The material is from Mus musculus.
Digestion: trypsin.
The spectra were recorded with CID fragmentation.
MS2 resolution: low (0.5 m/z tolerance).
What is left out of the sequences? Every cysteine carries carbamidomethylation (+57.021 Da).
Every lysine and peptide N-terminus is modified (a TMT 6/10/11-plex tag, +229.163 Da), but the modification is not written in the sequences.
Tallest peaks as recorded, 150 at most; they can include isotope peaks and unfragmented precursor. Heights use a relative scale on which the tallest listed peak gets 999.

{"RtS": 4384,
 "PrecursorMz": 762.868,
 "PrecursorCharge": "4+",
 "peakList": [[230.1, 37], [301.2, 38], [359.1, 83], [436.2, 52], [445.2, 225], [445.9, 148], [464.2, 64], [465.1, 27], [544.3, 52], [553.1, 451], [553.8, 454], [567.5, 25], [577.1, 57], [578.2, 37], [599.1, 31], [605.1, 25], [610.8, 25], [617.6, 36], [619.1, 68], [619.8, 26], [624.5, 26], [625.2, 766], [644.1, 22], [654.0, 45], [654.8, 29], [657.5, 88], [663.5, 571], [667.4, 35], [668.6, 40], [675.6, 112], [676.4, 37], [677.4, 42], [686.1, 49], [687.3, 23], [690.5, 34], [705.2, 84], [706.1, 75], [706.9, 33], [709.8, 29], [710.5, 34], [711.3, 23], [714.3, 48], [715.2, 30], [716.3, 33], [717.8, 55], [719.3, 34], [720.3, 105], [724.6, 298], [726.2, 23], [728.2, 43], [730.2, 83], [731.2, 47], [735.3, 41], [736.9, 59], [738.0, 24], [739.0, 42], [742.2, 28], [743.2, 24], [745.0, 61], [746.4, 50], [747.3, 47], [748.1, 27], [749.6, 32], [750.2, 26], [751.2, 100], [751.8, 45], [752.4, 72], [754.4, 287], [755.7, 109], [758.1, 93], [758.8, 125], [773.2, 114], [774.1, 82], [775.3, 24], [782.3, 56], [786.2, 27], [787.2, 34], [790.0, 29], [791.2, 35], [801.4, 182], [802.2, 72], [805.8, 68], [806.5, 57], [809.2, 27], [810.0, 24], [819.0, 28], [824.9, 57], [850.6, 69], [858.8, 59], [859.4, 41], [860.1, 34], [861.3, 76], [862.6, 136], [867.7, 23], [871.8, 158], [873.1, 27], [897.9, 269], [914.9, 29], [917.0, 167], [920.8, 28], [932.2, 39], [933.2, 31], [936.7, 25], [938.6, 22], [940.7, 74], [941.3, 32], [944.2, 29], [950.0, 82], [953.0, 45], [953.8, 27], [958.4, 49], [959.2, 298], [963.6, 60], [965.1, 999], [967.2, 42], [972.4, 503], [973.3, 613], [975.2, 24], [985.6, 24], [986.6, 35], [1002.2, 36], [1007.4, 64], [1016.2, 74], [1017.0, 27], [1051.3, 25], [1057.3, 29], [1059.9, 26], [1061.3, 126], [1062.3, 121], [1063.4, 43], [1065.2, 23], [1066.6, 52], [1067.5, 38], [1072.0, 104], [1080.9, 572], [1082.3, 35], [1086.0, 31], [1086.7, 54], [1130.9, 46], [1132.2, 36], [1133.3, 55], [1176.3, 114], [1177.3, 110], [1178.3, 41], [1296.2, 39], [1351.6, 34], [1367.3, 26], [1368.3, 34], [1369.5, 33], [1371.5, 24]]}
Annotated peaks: 359.1: y3 +PSR | 445.2: y8(2+) | 553.1: y10(2+) +SE | 720.3: y13(2+) +MSD | 801.4: y14(2+) +Y | 625.2: y16(3+) +RD | 663.5: y17(3+) +D | 730.2: y19(3+) +AE | 917.0: y24(3+) | 301.2: b1 +A | 705.2: b4 +YLQ | 724.6: b11(2+) | 871.8: b13(2+) +YM | 972.4: b15(2+) +SD | 1080.9: b17(2+) +SE | 862.6: b13-H2O(2+) or y23(3+)
Matches: {"AYLQGVAEDRDYMSDSEVSSTRPSR": "99%"}
Molecular formula: C124[13C]4H203N36[15N]O47S | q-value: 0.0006 | Species: Mus musculus | Neutral mass: 3047.443 Da | Order not fixed by the main ion series: Y2-Q4, G5-V6, A7-E8, R10-D11, S14-D15, S16-E17, V18-R22, P23-R25